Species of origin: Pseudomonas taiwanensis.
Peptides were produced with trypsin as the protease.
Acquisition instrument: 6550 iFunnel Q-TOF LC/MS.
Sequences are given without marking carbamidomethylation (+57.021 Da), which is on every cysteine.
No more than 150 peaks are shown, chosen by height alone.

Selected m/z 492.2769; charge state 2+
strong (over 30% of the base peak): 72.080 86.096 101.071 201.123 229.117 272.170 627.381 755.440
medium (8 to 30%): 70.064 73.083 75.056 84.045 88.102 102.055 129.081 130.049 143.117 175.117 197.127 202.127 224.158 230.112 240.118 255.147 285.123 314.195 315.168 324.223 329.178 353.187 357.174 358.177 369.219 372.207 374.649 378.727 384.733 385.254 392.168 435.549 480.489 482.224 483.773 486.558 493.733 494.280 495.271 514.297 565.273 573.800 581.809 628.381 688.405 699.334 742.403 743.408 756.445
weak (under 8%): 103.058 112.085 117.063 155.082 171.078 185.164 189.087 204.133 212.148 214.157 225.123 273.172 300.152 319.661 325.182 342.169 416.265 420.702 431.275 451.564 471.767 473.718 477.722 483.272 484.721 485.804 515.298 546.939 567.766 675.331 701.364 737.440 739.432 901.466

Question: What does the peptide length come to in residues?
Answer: 8 amino acid residues.

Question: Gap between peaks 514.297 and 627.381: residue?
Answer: The gap amounts to 113.084; the matching residue is leucine or isoleucine (L/I) at residue mass 113.084.

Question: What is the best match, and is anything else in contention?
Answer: VEQLELPR
Chance of being right: 0.99

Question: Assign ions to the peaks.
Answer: 70.064 imm. P; 72.080 imm. V; 73.083 imm. V 13C; 84.045 imm. E-H2O; 86.096 imm. L/I; 101.071 imm. Q; 102.055 imm. E; 112.085 imm. R-NH3; 175.117 y1; 201.123 a2; 202.127 a2 13C; 229.117 b2; 255.147 y2-NH3; 272.170 y2; 273.172 y2 13C; 314.195 y5²⁺; 329.178 a3; 357.174 b3; 369.219 y6-H2O²⁺; 385.254 y3; 483.272 prec-H2O²⁺; 514.297 y4; 515.298 y4 13C; 627.381 y5; 628.381 y5 13C; 755.440 y6; 756.445 y6 13C

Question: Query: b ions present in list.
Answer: b2 and b3.

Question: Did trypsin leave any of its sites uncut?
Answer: The peptide contains none.